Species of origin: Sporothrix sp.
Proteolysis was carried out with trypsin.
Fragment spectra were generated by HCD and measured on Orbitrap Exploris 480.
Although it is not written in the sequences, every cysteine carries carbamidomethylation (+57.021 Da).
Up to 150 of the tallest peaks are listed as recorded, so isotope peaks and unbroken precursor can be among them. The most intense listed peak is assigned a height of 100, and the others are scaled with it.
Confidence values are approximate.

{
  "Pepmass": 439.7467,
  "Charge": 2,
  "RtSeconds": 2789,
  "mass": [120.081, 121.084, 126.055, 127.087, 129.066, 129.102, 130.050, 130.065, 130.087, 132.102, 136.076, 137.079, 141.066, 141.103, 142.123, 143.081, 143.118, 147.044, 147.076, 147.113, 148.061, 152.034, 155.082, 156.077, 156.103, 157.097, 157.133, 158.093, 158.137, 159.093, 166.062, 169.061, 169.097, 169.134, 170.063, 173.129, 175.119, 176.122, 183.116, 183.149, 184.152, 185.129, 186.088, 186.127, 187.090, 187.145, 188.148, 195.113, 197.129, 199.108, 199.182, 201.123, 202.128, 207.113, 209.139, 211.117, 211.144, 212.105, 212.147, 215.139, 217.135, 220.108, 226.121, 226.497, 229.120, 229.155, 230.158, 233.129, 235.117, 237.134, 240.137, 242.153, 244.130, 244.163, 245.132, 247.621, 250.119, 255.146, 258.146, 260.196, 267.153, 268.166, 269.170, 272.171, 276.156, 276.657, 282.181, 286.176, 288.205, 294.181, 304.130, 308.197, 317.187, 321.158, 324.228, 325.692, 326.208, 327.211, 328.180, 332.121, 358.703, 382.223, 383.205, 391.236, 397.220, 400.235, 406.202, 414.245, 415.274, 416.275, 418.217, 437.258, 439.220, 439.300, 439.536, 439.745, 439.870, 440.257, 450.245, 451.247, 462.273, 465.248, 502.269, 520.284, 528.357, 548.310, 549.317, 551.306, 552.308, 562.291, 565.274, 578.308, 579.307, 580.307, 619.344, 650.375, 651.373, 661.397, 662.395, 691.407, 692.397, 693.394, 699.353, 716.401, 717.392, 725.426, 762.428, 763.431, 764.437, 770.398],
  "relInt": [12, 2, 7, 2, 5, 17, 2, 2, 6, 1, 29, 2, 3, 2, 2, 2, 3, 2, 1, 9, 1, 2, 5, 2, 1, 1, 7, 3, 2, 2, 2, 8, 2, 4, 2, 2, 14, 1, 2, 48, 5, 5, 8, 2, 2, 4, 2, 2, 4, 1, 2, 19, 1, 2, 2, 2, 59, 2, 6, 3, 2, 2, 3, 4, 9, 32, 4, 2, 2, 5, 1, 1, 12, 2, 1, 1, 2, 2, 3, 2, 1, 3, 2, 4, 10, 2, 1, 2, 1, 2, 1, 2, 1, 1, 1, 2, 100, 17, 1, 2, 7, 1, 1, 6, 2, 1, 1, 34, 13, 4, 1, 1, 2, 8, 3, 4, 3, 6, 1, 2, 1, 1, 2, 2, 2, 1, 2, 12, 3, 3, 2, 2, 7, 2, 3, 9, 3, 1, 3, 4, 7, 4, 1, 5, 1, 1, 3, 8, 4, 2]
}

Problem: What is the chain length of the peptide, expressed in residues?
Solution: Residues: 8.

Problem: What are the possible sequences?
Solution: DIVHPAAR (0.95)

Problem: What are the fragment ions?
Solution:
| m/z | ion |
|---|---|
| 414.245 | y4 |
| 201.123 | a2 |
| 175.119 | y1 |
| 551.306 | y5 |
| 276.156 | y5^2 |
| 650.375 | y6 |
| 229.120 | b2 |
| 439.745 | precursor^2 |
| 552.308 | y5 isotope |
| 158.093 | y1-NH3 |
| 651.373 | y6 isotope |
| 562.291 | b5 |
| 233.129 | b4^2 |
| 397.220 | y4-NH3 |
| 325.692 | y6^2 |
| 276.657 | y5^2 isotope |
| 176.122 | y1 isotope |
| 202.128 | a2 isotope |
| 465.248 | b4 |

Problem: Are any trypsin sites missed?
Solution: None.

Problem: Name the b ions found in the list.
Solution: b2, b4 and b5.

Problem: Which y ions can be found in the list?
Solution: y1, y4, y5 and y6.